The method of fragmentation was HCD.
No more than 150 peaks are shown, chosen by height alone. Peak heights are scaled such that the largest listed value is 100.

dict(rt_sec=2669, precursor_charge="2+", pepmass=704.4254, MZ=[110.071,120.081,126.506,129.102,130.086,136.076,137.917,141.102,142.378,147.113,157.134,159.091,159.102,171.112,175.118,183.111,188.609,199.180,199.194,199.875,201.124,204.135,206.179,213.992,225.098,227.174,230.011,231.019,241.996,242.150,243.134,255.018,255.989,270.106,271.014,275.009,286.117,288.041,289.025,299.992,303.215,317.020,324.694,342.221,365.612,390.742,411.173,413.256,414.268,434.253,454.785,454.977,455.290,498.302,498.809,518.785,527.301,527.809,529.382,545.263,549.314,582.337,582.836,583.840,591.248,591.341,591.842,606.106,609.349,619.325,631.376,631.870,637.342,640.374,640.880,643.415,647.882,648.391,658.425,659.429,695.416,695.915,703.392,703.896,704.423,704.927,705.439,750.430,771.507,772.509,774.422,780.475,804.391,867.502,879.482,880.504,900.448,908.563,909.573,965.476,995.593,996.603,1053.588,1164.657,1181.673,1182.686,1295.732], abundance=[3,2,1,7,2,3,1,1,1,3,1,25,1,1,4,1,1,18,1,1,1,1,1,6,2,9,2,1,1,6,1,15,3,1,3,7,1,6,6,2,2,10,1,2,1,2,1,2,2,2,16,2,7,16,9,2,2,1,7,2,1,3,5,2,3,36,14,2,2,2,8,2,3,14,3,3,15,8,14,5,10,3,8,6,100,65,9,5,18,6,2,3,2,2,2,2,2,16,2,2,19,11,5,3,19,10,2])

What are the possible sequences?
ILWSHLELLRK
Est. probability: 99%

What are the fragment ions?
y(1) = 147.113, y(2) = 303.215, y(4) = 529.382, y(5) = 658.425, y(6) = 771.507, y(7) = 908.563, y(7)^2+ = 454.785, y(8) = 995.593, y(8)^2+ = 498.302, y(9) = 1181.673, y(9)^2+ = 591.341, y(10)^2+ = 647.882, b(2) = 227.174, b(3) = 413.256, b(5) = 637.342, b(6) = 750.430, b(7) = 879.482, b(10)^2+ = 631.376, y(1)-H2O = 129.102, y(1)-NH3 = 130.086, y(9)-NH3 = 1164.657, y(9)-H2O^2+ = 582.337, y(9)-NH3^2+ = 582.836, b(5)-H2O = 619.325, a(2) = 199.180, a(5) = 609.349, p-H2O^2+ = 695.416, p^2+ = 704.423, internal SH = 225.098, internal LE = 243.134, imm. H = 110.071, imm. W = 159.091, y(7)^2+ M+1 = 455.290, y(9)^2+ M+1 = 591.842, y(5) M+1 = 659.429, p-H2O^2+ M+1 = 695.915, p^2+ M+1 = 704.927, y(6) M+1 = 772.509, y(7) M+1 = 909.573, y(8) M+1 = 996.603, y(9) M+1 = 1182.686

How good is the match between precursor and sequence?
The calculated m/z equals 704.4272; accordingly, the error equals -2.5 ppm.

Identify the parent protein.
GA-binding protein alpha chain (GABPA, Q06546), residues 239 to 249.

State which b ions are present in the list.
b2, b3, b5, b6, b7 and b10.